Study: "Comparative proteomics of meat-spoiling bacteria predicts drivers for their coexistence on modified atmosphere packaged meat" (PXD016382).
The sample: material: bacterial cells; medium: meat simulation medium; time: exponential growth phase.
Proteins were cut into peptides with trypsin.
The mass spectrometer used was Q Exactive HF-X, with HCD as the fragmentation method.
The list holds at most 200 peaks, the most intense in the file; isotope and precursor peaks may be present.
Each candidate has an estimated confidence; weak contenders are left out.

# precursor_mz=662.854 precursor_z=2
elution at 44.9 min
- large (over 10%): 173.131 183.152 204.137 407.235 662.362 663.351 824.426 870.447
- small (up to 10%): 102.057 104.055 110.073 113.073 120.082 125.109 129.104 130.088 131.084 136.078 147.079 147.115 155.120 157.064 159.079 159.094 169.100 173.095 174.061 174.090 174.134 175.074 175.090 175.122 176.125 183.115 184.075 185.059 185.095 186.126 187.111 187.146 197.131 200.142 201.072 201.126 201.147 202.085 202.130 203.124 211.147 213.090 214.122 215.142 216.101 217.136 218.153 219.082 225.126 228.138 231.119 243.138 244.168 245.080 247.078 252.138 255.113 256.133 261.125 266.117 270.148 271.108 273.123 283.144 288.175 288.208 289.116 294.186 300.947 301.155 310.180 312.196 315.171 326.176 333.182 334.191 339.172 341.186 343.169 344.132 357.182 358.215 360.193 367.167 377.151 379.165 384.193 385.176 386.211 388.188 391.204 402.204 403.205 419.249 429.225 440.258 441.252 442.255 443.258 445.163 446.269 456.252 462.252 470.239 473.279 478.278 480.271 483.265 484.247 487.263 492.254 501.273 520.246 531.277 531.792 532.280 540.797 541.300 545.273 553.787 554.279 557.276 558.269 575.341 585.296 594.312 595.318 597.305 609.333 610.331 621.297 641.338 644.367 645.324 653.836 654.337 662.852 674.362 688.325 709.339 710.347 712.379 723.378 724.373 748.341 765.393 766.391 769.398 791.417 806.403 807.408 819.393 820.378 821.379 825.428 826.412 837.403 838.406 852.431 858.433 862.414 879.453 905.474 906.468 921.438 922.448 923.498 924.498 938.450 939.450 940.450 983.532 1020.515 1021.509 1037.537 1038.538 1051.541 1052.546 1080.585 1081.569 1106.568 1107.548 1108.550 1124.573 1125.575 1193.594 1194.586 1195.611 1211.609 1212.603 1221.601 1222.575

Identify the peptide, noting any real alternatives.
{"LSSNVTNYLEGK": "90%"}

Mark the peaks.
E immonium = 102.057, y1-18 = 129.104, y1-17 = 130.088, Y immonium = 136.078, y1 = 147.115, a2 = 173.131, a2 isotope = 174.134, b2-18 = 183.115, y2-18 = 186.126, y2-17 = 187.111, b2 = 201.126, b2 isotope = 202.130, y2 = 204.137, b3-18 = 270.148, internal SSN-18 = 271.108, internal SNV-18 = 283.144, internal SSN = 289.116, internal SNV = 301.155, y3-18 = 315.171, y3 = 333.182, internal TNY = 379.165, b4-18 = 384.193, b4-17 = 385.176, internal SSNV = 388.188, internal NYL = 391.204, b4 = 402.204, b4 isotope = 403.205, y4 = 446.269, y8^2 = 462.252, a5 = 473.279, b5-18 = 483.265, b5-17 = 484.247, internal TNYL = 492.254, b5 = 501.273, internal NYLE = 520.246, y10-18^2 = 553.787, y10-17^2 = 554.279, b6-17 = 585.296, y11-18^2 = 597.305, y5 = 609.333, y5 isotope = 610.331, parent^2 = 662.852, y6 = 723.378, y7-17 = 807.408, y7 = 824.426, y7 isotope = 825.428, b8-17 = 862.414, y8 = 923.498, y8 isotope = 924.498, y9-17 = 1020.515, y9-17 isotope = 1021.509, y9 = 1037.537, y9 isotope = 1038.538, y10-18 = 1106.568, y10-17 = 1107.548, y10-17 isotope = 1108.550, y10 = 1124.573, y10 isotope = 1125.575, y11-18 = 1193.594, y11-17 = 1194.586, y11 = 1211.609, y11 isotope = 1212.603
Probable second peptide in the scan: MDPITGAYAPYK (2+), giving b2 = 247.078, y2 = 310.180, b3 = 344.132, y3 = 407.235, b5 = 558.269, y5 = 641.338, y6 = 712.379, y7 = 769.398, y8 = 870.447, y9 = 983.532, y10 = 1080.585, y11 = 1195.611